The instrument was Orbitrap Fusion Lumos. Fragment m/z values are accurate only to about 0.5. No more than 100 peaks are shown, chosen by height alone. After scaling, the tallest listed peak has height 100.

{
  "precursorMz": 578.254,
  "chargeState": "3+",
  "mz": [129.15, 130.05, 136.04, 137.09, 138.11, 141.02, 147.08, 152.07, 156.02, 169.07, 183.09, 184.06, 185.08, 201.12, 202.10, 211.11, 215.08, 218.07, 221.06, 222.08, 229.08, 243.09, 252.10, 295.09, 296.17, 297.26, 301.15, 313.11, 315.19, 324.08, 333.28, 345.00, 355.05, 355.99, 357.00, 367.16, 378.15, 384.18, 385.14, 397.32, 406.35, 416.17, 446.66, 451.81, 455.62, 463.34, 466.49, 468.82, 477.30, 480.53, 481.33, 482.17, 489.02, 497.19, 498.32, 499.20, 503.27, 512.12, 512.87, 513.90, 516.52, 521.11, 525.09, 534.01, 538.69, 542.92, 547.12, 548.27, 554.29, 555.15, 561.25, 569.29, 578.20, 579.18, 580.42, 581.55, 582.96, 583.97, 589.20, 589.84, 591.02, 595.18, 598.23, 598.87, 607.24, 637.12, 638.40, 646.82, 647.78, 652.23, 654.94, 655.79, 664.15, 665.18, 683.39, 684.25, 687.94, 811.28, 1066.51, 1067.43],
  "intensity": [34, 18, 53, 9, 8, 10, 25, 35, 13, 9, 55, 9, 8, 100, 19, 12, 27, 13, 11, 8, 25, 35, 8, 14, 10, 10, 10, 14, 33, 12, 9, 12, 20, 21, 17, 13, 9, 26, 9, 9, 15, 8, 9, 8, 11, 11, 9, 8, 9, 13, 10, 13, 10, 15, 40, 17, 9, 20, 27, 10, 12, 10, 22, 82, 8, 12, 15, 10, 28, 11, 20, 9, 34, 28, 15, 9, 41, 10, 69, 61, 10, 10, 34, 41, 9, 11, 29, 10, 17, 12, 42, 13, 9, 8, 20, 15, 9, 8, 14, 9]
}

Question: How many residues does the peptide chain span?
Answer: Number of residues: 15.

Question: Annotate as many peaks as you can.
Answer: 129.15: y1-H2O, 147.08: y1, 201.12: a2, 211.11: b2-H2O, 218.07: y2, 229.08: b2, 315.19: y3, 384.18: y4-H3PO4, 385.14: y4-H3PO4 13C, 482.17: y4, 497.19: y5-H3PO4, 512.87: y9 2+, 554.29: y6-H3PO4, 555.15: y6-H3PO4 13C, 582.96: y11-H3PO4 2+, 595.18: y5, 652.23: y6

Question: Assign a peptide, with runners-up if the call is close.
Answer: EVIEAS[+79.9663]DKEGLS[+79.9663]PAK
Probability correct: 99%

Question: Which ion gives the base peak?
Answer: m/z 201.12 corresponds to a2, i.e. the first 2 residues (EV), charge 1+, minus CO.

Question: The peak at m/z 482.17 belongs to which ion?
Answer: That peak, m/z 482.17, is y4: the last 4 residues (SPAK), charge 1+.